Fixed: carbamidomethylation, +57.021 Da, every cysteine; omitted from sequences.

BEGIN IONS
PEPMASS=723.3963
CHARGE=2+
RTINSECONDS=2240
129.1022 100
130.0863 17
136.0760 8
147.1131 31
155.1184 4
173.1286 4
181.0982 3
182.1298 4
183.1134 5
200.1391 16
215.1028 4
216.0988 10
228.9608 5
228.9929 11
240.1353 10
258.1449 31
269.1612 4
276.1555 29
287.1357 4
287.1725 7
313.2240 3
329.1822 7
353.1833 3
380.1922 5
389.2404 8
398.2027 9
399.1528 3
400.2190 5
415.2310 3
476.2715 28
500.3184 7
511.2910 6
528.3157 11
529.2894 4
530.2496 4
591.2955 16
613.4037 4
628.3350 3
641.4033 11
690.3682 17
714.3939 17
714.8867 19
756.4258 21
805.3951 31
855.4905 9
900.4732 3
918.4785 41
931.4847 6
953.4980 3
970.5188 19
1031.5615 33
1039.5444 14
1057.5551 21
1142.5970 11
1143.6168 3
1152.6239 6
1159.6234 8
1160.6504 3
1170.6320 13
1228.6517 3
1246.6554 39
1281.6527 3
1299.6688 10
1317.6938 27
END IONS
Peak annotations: 129.1022: y1-H2O, 130.0863: y1-NH3, 147.1131: y1, 182.1298: b2-H2O, 183.1134: b2-NH3, 200.1391: b2, 215.1028: internal DV, 216.0988: internal SQ, 258.1449: y2-H2O, 269.1612: b3-H2O, 276.1555: y2, 287.1357: internal ASQ, 287.1725: b3, 329.1822: internal SQL, 389.2404: y3, 398.2027: b4-NH3, 400.2190: internal ASQL, 415.2310: b4, 476.2715: y4, 500.3184: a5, 511.2910: b5-NH3, 528.3157: b5, 591.2955: y5, 613.4037: a6, 641.4033: b6, 690.3682: y6, 714.3939: precursor-H2O^2, 714.8867: precursor-NH3^2, 756.4258: b7, 805.3951: y7, 855.4905: b8, 900.4732: y8-H2O, 918.4785: y8, 953.4980: b9-NH3, 970.5188: b9, 1031.5615: y9, 1039.5444: b10-H2O, 1057.5551: b10, 1142.5970: y10-NH3, 1152.6239: b11-H2O, 1159.6234: y10, 1170.6320: b11, 1228.6517: y11-H2O, 1246.6554: y11, 1299.6688: b12, 1317.6938: y12
Putative peptide: KASQLLDVDSIEK (confidence 0.99)
Chemical formula: C62H108N16O23
Precursor mass error: +0.5 ppm
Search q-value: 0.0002

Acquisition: Conditions of this sample: organism: Metallosphaera javensis; material: whole cells; treatment: none (host monoculture). The sample was digested using trypsin. Instrument: Orbitrap Exploris 480; fragmentation: HCD.